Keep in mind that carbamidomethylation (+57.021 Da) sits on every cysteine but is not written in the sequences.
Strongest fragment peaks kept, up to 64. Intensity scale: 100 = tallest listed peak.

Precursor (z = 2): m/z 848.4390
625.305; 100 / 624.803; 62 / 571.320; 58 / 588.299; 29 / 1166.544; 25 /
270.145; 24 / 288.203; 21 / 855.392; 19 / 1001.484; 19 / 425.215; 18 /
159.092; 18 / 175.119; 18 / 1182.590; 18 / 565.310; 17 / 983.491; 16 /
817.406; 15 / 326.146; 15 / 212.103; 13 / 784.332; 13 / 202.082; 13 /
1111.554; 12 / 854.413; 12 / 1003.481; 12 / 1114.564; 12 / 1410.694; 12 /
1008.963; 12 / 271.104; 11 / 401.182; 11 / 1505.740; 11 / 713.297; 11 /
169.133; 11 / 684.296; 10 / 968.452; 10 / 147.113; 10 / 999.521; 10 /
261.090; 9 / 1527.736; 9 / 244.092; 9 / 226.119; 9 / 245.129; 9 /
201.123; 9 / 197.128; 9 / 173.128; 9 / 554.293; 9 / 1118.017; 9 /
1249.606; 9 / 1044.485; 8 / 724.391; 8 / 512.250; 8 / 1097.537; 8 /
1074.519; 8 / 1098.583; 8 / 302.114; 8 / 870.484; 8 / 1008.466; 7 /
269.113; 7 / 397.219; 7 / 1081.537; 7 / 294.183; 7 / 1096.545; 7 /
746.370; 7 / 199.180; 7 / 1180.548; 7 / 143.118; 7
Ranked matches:
#1 VWDLAQQMVLSSYR - highly likely
Molecular formula: C76H118N20O22S; Calculated mass: 1694.8450 Da; Error: +10.9 ppm; Precursor neutral mass: 1694.863 Da
Assignments: y1 = 175.119, y3 = 425.215, y4 = 512.250, y6 = 724.391, y8 = 983.491, y9 = 1111.554, y10 = 1182.590, y12 = 1410.694, b3 = 401.182, immonium W = 159.092

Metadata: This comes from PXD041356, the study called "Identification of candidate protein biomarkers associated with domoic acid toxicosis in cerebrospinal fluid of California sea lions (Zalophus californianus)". Biological source: Zalophus californianus. The sample: material: cerebrospinal fluid; setting: stranded animals in rehabilitation, collected post-mortem. Proteolytic enzyme: trypsin. Data acquired on Orbitrap Fusion Lumos.